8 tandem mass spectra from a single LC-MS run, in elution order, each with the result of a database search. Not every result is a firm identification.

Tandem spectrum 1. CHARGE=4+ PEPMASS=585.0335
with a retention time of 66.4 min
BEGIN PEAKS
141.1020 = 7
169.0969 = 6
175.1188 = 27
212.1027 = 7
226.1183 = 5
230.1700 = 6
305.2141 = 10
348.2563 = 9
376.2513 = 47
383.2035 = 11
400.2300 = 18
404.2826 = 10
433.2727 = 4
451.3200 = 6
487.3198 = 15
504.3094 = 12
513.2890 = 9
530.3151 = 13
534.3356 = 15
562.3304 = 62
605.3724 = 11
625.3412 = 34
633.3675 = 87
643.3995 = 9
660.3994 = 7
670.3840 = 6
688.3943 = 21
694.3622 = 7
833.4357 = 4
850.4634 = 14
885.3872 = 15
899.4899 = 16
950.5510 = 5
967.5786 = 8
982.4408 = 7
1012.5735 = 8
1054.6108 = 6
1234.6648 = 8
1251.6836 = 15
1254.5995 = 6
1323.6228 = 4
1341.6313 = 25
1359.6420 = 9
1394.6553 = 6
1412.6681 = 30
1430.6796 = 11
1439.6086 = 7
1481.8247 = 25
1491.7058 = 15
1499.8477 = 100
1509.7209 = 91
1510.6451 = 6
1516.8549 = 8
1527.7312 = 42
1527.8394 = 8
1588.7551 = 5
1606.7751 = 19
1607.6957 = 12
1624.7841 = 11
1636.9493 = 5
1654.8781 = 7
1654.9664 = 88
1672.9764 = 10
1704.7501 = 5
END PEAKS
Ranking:
1. [TMTpro]-AWAPPASSMADRS[Phospho]PQPQR - 0.95
Monoisotopic mass: 2336.1058 Da
Share of listed intensity explained: 50%
Order not fixed by the main ion series: S7-S13, P14-Q15, P16-Q17
Matched peaks: 1509.7209 y14-H3PO4+; 633.3675 b3+; 562.3304 b2+; 376.2513 b1+; 625.3412 y5+; 1412.6681 y13-H3PO4+; 175.1188 y1+; 1341.6313 y12-H3PO4+; 1606.7751 y15-H3PO4+; 400.2300 y3+; 534.3356 a2+; 850.4634 y7-H3PO4+; 1607.6957 y14+; 605.3724 a3+; 383.2035 y3-NH3+; 305.2141 whole tag; 348.2563 a1+; 1439.6086 y12+; 141.1020 int(AP-CO); 694.3622 y6-H3PO4+; 1254.5995 y11-H3PO4+; 169.0969 int(AP); 1510.6451 y13+; 1704.7501 y15+; 226.1183 int(PQ)

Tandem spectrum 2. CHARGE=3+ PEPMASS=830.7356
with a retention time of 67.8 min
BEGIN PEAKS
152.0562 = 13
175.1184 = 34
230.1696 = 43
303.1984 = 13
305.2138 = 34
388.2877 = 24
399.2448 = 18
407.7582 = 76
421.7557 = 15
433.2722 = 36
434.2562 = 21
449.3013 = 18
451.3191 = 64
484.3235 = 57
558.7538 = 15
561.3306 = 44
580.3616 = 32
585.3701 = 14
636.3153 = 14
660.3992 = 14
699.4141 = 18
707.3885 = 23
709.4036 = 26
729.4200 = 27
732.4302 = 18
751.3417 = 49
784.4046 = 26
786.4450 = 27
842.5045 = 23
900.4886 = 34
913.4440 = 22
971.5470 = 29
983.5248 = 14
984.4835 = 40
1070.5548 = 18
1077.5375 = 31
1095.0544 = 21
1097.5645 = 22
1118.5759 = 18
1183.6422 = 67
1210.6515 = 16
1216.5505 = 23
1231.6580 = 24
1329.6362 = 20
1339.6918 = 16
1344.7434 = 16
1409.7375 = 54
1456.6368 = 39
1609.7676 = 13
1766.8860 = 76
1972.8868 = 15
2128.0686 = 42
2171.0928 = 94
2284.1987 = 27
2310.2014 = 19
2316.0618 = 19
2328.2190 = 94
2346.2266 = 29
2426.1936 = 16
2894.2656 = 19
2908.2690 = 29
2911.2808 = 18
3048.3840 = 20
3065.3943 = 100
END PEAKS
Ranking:
1. [TMTpro]-TRTS[Phospho]QEELLAEM[Oxidation]VQGQNR - 0.55
2. [TMTpro]-TRT[Phospho]SQEELLAEM[Oxidation]VQGQNR - 0.25
3. [TMTpro]-T[Phospho]RTSQEELLAEM[Oxidation]VQGQNR - 0.10
The peaks do not settle the modification site.
Matched peaks (top candidate): 984.4835 y9-CH4SO+; 305.2138 whole tag; 175.1184 y1+; 784.4046 y7-CH4SO+; 1231.6580 b8-H3PO4+; 1216.5505 b7+; 913.4440 y8-CH4SO+; 1097.5645 y10-CH4SO+; 1329.6362 b8+; 2316.0618 b17+; 732.4302 b4-H3PO4+; 1118.5759 b7-H3PO4+; 1210.6515 y11-CH4SO+; 1339.6918 y12-CH4SO+; 1344.7434 b9-H3PO4+

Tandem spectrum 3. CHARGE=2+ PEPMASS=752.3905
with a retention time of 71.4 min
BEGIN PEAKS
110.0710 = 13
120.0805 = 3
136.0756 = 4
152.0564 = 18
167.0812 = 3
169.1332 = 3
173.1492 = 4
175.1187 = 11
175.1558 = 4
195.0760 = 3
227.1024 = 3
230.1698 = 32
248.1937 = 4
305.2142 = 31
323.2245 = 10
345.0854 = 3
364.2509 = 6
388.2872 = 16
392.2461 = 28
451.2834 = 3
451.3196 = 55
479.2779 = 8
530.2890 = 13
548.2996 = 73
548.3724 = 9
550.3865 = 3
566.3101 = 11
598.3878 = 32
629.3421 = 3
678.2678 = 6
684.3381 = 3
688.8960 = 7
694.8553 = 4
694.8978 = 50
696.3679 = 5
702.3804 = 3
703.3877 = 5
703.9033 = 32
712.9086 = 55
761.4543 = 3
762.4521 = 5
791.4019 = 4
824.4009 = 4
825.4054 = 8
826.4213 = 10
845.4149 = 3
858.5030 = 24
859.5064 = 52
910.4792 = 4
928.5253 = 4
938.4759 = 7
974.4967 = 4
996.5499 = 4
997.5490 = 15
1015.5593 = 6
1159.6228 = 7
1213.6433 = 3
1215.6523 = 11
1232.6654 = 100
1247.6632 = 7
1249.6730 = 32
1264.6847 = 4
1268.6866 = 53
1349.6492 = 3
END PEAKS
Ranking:
1. [TMTpro]-SSS[Phospho]PYFK[TMTpro] - 0.95
Monoisotopic mass: 1502.7667 Da
Share of listed intensity explained: 28%
Order not fixed by the main ion series: none
Matched peaks: 548.2996 b3-H3PO4+; 451.3196 y1+; 598.3878 y2+; 305.2142 whole tag; 392.2461 b1+; 858.5030 y4+; 479.2779 b2+; 364.2509 a1+; 136.0756 Y immonium; 120.0805 F immonium; 451.2834 a2+; 761.4543 y3+

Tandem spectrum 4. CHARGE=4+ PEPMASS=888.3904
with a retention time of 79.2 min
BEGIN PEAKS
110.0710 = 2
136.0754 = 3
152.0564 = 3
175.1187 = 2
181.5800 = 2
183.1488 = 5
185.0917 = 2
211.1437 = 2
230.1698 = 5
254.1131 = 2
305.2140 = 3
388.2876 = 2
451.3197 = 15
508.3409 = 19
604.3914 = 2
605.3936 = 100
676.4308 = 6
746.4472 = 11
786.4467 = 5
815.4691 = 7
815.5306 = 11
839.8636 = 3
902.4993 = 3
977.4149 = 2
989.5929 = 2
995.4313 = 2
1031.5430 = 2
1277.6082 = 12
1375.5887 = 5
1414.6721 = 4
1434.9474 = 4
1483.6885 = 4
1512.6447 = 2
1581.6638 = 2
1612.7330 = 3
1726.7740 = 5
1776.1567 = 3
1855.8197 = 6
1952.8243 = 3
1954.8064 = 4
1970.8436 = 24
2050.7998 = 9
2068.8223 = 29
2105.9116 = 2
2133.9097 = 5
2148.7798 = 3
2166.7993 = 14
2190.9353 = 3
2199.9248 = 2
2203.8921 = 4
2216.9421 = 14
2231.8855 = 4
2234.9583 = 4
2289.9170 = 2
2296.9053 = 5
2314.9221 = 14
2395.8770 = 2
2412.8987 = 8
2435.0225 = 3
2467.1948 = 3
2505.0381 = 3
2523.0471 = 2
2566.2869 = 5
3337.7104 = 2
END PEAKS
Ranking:
1. [TMTpro]-GRLDS[Phospho]SEMDHS[Phospho]ENEDYTMSSPLPGK[TMTpro] - 0.70
2. [TMTpro]-GRLDSS[Phospho]EMDHS[Phospho]ENEDYTMSSPLPGK[TMTpro] - 0.30
The peaks do not settle the modification site.
Matched peaks (top candidate): 605.3936 y3+; 2068.8223 b15-H3PO4+; 508.3409 y2+; 451.3197 y1+; 2166.7993 b15+; 1277.6082 b9-H3PO4+; 746.4472 b4+; 815.5306 y5+; 2412.8987 b17-H2O+; 815.4691 b5-H3PO4+; 183.1488 int(PL-CO); 1375.5887 b9+; 2231.8855 b16-H3PO4+; 1414.6721 b10-H3PO4+; 305.2140 whole tag; 2148.7798 b15-H2O+; 902.4993 b6-H3PO4+; 136.0754 Y immonium; 211.1437 int(PL); 1031.5430 b7-H3PO4+; 989.5929 y7+; 185.0917 int(SP); 1581.6638 b11-H3PO4+; 110.0710 H immonium; 1512.6447 b10+

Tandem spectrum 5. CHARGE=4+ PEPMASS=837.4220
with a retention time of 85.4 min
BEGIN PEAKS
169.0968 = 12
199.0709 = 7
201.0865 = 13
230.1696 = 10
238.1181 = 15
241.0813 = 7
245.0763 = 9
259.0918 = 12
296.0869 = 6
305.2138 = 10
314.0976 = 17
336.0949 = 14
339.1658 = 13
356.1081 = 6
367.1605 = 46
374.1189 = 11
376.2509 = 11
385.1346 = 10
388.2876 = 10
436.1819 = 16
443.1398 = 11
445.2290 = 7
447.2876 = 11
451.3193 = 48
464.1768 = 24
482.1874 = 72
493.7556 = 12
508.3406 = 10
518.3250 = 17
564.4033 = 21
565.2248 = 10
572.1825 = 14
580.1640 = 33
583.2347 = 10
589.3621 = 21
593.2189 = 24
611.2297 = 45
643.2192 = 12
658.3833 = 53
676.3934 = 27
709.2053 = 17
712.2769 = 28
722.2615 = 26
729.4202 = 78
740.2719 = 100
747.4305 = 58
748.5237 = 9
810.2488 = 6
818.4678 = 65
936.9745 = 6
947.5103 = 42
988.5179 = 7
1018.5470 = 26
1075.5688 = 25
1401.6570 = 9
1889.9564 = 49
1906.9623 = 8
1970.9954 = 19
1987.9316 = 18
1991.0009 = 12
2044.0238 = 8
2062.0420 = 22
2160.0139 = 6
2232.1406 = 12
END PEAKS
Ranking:
1. [TMTpro]-AAAASAAEAGIAT[Phospho]PGTEGERDSDDALLK[TMTpro] - 0.85
2. [TMTpro]-AAAASAAEAGIATPGTEGERDS[Phospho]DDALLK[TMTpro] - 0.05
3. [TMTpro]-AAAASAAEAGIATPGT[Phospho]EGERDSDDALLK[TMTpro] - 0.05
The peaks do not settle the modification site.
Monoisotopic mass: 3345.6587 Da
Share of listed intensity explained: 40%
Order not fixed by the main ion series: I11-T13, P14-D24, A25-L26
Matched peaks (top candidate): 729.4202 b6-H2O+; 818.4678 b7+; 747.4305 b6+; 658.3833 b5-H2O+; 451.3193 y1+; 947.5103 b8+; 676.3934 b5+; 1018.5470 b9+; 1075.5688 b10+; 564.4033 y2+; 589.3621 b4+; 518.3250 b3+; 336.0949 int(T[Phospho]PG); 201.0865 int(AE); 376.2509 b1+; 447.2876 b2+; 305.2138 whole tag; 748.5237 y4+; 1906.9623 y15+

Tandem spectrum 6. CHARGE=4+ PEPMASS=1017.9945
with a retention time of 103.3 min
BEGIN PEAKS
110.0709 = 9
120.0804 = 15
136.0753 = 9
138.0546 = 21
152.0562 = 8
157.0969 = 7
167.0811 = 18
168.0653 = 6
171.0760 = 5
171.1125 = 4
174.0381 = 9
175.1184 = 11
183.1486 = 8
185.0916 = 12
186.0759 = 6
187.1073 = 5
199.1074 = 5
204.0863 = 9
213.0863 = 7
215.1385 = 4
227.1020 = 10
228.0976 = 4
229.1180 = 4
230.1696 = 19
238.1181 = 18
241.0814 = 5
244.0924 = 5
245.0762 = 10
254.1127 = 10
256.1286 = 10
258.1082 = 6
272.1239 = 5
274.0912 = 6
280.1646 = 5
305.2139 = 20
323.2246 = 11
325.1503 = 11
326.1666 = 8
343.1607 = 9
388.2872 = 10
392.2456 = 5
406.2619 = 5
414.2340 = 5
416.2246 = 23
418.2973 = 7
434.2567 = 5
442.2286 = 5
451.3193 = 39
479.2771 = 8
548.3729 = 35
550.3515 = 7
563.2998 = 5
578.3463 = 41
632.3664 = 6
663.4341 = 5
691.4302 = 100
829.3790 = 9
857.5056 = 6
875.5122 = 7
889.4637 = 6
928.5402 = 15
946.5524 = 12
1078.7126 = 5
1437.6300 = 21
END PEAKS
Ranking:
1. [TMTpro]-SSVLPSALTTSAPSSAVSVVSSVDPTHASDTGGES[Phospho]PGSR - 0.75
2. [TMTpro]-SSVLPSALTTSAPSSAVSVVSSVDPTHASDT[Phospho]GGESPGSR - 0.10
The peaks do not settle the modification site.
Matched peaks (top candidate): 691.4302 b4+; 578.3463 b3+; 416.2246 y4+; 1437.6300 y15-H3PO4+; 305.2139 whole tag; 238.1181 int(PSA-H2O); 928.5402 b7-H2O+; 946.5524 b7+; 175.1184 y1+; 256.1286 int(PSA); 254.1127 int(PSS-H2O); 110.0709 H immonium; 343.1607 int(SAPS); 829.3790 y9-H3PO4+; 479.2771 b2+; 550.3515 a3+; 875.5122 b6+; 857.5056 b6-H2O+; 442.2286 int(PSSAV); 272.1239 int(PSS); 392.2456 b1+; 663.4341 a4+; 244.0924 int(GGE)

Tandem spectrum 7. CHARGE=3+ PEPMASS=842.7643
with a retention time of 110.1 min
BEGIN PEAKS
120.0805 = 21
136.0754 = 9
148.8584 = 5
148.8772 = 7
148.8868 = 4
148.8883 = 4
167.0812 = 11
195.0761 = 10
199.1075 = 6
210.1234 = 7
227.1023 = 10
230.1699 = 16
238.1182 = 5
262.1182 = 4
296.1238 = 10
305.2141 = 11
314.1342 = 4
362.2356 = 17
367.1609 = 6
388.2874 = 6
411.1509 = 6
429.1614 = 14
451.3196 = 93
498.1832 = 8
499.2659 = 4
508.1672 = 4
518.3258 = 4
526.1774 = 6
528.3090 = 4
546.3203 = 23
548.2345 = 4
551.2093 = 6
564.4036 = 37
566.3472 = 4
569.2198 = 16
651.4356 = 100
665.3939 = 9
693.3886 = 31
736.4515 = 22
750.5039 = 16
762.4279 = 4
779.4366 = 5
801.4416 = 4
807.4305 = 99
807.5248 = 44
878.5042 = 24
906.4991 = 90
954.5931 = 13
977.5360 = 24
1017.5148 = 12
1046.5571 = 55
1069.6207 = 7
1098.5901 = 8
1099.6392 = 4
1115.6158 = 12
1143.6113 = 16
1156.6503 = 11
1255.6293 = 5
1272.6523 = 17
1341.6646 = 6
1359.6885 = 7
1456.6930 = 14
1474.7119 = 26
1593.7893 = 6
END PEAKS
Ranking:
1. [TMTpro]-GPSFNVAS[Phospho]PESDFGVSLK[TMTpro] - 0.99
Monoisotopic mass: 2525.2700 Da
Share of listed intensity explained: 78%
Order not fixed by the main ion series: P2-S3, S8-E10
Matched peaks: 651.4356 y3+; 807.4305 b5+; 451.3196 y1+; 906.4991 b6+; 1046.5571 b8-H3PO4+; 807.5248 y5+; 564.4036 y2+; 693.3886 b4+; 1474.7119 b12-H3PO4+; 878.5042 a6+; 977.5360 b7+; 546.3203 b3+; 120.0805 F immonium; 1272.6523 b10-H3PO4+; 362.2356 b1+; 1143.6113 b9-H3PO4+; 750.5039 y4+; 429.1614 int(PESD); 954.5931 y6+; 1156.6503 y8+; 305.2141 whole tag; 296.1238 int(PES-H2O); 227.1023 int(PE); 665.3939 a4+; 1069.6207 y7+; 1359.6885 b11-H3PO4+; 199.1075 int(PE-CO); 779.4366 a5+; 262.1182 int(FN); 528.3090 b3-H2O+; 518.3258 a3+; 314.1342 int(PES)

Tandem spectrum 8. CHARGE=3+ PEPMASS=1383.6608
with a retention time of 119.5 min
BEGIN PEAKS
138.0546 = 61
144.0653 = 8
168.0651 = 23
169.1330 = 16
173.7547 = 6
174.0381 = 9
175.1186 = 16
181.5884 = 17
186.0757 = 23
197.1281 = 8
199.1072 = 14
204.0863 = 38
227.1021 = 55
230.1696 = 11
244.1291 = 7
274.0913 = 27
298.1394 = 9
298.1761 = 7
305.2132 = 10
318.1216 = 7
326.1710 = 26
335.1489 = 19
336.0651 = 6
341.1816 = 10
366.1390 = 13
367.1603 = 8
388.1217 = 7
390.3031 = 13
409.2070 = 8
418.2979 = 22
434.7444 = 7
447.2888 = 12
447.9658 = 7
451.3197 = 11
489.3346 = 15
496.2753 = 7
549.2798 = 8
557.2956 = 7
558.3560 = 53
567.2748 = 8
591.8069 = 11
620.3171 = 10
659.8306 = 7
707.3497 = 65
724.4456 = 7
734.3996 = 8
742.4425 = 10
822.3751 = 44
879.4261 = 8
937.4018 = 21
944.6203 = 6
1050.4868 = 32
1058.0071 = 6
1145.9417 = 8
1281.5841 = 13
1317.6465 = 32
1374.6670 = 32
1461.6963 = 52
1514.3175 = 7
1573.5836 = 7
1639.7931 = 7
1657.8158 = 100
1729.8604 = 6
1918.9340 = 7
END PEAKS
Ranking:
1. [TMTpro]-LAS[Phospho]PSGS[Phospho]TSSGLEVVAPEVTSAPVSGPGILDDSATIC[Carbamidomethyl]R - 0.25
2. [TMTpro]-LAS[Phospho]PSGSTSS[Phospho]GLEVVAPEVTSAPVSGPGILDDSATIC[Carbamidomethyl]R - 0.20
3. [TMTpro]-LAS[Phospho]PSGSTS[Phospho]SGLEVVAPEVTSAPVSGPGILDDSATIC[Carbamidomethyl]R - 0.15
4. [TMTpro]-LAS[Phospho]PSGST[Phospho]SSGLEVVAPEVTSAPVSGPGILDDSATIC[Carbamidomethyl]R - 0.10
The peaks do not settle the modification site.
Matched peaks (top candidate): 1657.8158 y16+; 707.3497 y6+; 227.1021 int(PE); 558.3560 b3-H3PO4+; 1461.6963 y14+; 822.3751 y7+; 1050.4868 y9+; 1317.6465 y12+; 1374.6670 y13+; 326.1710 int(PEV); 418.2979 b1+; 937.4018 y8+; 335.1489 y2+; 169.1330 int(PV-CO); 175.1186 y1+; 489.3346 b2+; 199.1072 int(PE-CO); 390.3031 a1+; 305.2132 whole tag; 620.3171 y5+; 341.1816 int(PVSG); 742.4425 b5-H3PO4+; 298.1394 int(APE); 549.2798 y4+; 879.4261 b6-H2O+; 197.1281 int(PV); 1639.7931 b14-H3PO4+; 496.2753 int(PGILD); 318.1216 y2-NH3+; 244.1291 int(VSG)

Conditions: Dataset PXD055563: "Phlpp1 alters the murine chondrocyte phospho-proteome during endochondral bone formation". The sample material stems from Mus musculus. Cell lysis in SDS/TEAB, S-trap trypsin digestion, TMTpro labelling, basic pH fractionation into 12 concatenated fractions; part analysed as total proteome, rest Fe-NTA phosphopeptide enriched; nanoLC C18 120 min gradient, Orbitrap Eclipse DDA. Experimental condition: material: chondrocytes; extract: phosphopeptide enriched (Fe-NTA); fraction: 02. Enzymatic digestion was performed using trypsin.